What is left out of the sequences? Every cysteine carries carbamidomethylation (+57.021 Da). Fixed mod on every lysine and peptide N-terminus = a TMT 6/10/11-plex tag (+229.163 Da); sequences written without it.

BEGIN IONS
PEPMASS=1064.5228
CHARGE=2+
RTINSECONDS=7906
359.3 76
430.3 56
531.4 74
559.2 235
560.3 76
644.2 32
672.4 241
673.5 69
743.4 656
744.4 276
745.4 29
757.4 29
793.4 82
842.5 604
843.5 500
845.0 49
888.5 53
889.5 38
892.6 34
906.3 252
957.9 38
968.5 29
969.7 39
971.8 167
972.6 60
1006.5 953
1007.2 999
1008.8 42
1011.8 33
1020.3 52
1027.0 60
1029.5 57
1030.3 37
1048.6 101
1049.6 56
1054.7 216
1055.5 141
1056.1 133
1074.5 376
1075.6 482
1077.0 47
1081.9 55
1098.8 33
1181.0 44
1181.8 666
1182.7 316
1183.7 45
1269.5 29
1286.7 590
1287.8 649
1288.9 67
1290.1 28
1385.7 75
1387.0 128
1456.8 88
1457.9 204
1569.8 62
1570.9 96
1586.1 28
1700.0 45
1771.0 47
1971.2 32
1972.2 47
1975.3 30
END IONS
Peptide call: EAELAVPDWGMRPEMPA
Assignment confidence: 0.99
Chemical formula: C91[13C]4H147N22[15N]O28S2 | Theoretical neutral mass: 2127.0332 Da | Precursor error: -1.0 ppm | Intensity explained: 40% | Termini: one end was not made by the enzyme | Order not shown by the fragments: P7-D8, G10-R12, P13-E14, P16-A17
Fragment annotation: 359.3 = b1, 430.3 = b2, 531.4 = a3, 559.2 = b3, 560.3 = b3 isotope, 672.4 = b4, 673.5 = b4 isotope, 743.4 = b5, 744.4 = b5 isotope, 793.4 = b12++, 842.5 = b6, 888.5 = y8, 889.5 = y8 isotope, 906.3 = b14++, 971.8 = b15++, 1054.7 = b8, 1074.5 = y9, 1269.5 = y11-NH3, 1286.7 = y11, 1385.7 = y12, 1456.8 = y13, 1569.8 = y14

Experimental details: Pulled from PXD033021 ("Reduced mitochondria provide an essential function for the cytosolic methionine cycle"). The sample was taken from Paratrimastix pyriformis. Recorded for this sample: material: cells; tmt channels: differential centrifugation subcellular fractions (LOPIT). Protein cleavage by trypsin. Note that the data were acquired on Orbitrap Fusion with CID fragmentation. Expect fragment mass errors of up to 0.5 m/z.